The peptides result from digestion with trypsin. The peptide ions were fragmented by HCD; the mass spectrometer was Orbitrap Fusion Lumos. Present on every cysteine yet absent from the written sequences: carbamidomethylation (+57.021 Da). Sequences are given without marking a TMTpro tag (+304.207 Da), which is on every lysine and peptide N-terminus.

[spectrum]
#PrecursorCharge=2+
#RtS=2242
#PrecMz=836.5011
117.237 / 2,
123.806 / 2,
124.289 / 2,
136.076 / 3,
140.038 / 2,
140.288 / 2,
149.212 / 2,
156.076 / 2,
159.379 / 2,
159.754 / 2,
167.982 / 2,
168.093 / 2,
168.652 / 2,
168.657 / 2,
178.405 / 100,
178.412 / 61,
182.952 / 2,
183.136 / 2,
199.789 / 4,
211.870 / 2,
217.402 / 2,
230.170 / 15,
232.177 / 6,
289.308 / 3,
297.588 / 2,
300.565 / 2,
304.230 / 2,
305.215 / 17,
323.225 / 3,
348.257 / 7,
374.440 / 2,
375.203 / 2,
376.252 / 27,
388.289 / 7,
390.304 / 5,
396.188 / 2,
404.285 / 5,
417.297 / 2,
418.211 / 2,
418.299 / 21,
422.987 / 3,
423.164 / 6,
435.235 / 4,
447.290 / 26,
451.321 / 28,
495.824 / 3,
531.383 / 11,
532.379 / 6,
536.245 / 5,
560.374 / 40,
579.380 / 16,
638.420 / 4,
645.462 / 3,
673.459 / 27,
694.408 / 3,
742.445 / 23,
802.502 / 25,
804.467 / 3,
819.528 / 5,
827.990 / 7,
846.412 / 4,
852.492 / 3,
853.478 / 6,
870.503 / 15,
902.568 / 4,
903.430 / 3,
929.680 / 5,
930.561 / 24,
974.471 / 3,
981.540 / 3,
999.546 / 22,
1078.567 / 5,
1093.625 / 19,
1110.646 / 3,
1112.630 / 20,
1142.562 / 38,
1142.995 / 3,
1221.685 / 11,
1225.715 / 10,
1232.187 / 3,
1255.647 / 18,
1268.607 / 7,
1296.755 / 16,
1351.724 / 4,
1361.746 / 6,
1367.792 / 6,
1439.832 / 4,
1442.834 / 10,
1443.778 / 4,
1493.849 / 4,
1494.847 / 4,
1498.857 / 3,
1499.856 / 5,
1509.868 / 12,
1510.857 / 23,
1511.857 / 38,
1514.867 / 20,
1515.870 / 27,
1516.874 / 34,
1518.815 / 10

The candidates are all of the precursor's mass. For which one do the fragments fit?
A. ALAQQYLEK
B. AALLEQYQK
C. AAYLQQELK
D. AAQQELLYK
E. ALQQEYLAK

Answer: B, AALLEQYQK. Matched b and y ions: 6 for A, 16 for B, 6 for C, 6 for D and 4 for E.

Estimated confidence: almost certain, 99%
Marked peaks: imm(Y) at 136.076; tag ion at 305.215; a1 at 348.257; b1 at 376.252; b2 at 447.290; y1 at 451.321; a3 at 532.379; b3 at 560.374; y2 at 579.380; a4 at 645.462; b4 at 673.459; y3 at 742.445; b5 at 802.502; p-17(2+) at 827.990; y4-18 at 852.492; y4-17 at 853.478; y4 at 870.503; a6 at 902.568; b6 at 930.561; y5-18 at 981.540; y5 at 999.546; b7 at 1093.625; y6 at 1112.630; b8 at 1221.685; y7 at 1225.715; y8 at 1296.755